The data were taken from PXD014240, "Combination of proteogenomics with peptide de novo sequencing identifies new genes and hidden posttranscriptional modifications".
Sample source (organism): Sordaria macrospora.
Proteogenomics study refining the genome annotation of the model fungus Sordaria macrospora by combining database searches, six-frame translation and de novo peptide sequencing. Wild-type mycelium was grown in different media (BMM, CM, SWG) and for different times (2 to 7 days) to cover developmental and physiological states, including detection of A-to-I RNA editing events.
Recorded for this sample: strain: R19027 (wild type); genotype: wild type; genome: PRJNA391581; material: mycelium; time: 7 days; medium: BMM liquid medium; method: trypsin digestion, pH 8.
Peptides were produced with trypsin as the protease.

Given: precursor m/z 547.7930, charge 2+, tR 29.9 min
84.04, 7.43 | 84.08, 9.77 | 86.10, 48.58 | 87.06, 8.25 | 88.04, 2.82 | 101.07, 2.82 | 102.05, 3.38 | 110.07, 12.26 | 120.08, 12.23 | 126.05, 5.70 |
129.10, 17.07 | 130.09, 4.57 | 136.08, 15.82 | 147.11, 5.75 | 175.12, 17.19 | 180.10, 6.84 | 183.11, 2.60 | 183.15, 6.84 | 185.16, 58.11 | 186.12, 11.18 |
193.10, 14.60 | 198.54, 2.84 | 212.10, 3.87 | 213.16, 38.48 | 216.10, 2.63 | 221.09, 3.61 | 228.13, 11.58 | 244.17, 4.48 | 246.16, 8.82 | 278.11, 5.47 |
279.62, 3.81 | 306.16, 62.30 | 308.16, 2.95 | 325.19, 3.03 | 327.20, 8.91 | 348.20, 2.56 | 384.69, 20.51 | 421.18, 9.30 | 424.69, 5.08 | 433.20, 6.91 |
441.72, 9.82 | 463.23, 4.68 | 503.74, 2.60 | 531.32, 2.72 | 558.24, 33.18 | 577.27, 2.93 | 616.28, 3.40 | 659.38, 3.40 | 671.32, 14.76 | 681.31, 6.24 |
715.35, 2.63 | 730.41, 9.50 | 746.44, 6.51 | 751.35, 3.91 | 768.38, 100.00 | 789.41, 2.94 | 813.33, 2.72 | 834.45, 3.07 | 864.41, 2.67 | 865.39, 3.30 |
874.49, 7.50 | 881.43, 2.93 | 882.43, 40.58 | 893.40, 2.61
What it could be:
- VLNPLHDMR | 0.99
PTMs: none
Molecular formula: C47H79N15O13S
Calculated mass: 1093.5702 Da
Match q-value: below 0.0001
Protein match: N-acetyltransferase domain-containing protein (SMACR_08145, A0A8S8ZEU4)
Taxon: Sordaria macrospora
Order not shown by the fragments: V1-L2
Peak assignments: 86.10: Imm-L/I, 87.06: Imm-N, 88.04: Imm-D, 110.07: Imm-H, 175.12: y1, 185.16: a2, 212.10: internal NP, 213.16: b2, 228.13: internal LN, 279.62: y4++, 306.16: y2, 325.19: internal LNP, 327.20: b3, 348.20: internal PLH, 384.69: y6++, 421.18: y3, 433.20: y7-NH3++, 441.72: y7++, 463.23: internal PLHD, 558.24: y4, 671.32: y5, 751.35: y6-NH3, 768.38: y6, 864.41: y7-H2O, 865.39: y7-NH3, 882.43: y7